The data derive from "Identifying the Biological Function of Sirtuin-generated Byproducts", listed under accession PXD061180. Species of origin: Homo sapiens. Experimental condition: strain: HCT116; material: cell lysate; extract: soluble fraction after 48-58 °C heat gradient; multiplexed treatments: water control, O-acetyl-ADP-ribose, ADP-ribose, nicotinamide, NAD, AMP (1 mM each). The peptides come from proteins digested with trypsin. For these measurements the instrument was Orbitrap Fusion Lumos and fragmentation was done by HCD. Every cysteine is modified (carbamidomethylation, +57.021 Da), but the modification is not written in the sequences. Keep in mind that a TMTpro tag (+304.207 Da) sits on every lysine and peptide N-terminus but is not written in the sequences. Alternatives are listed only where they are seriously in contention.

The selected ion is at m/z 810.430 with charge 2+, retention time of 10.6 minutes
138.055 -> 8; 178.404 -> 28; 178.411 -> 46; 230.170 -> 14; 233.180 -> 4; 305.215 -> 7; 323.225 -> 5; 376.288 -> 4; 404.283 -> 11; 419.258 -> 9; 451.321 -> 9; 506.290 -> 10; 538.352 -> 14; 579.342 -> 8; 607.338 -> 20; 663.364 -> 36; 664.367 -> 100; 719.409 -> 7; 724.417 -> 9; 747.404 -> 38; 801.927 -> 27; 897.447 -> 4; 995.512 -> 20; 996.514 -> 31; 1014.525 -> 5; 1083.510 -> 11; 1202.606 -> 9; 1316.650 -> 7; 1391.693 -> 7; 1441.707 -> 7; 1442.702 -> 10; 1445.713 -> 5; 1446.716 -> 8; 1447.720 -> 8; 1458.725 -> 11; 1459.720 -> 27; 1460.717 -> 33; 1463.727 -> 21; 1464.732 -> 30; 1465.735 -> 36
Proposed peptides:
  NSTW[Oxidation]SGESK	leaning
Assigned peaks:
- y1 +K, 451.321
- y2 +S, 538.352
- y4 +GE, 724.417
- b1 +N, 419.258
- b2 +S, 506.290
- b3 +T, 607.338
- y6-18, 995.512
- a3, 579.342
- cleaved tag, 305.215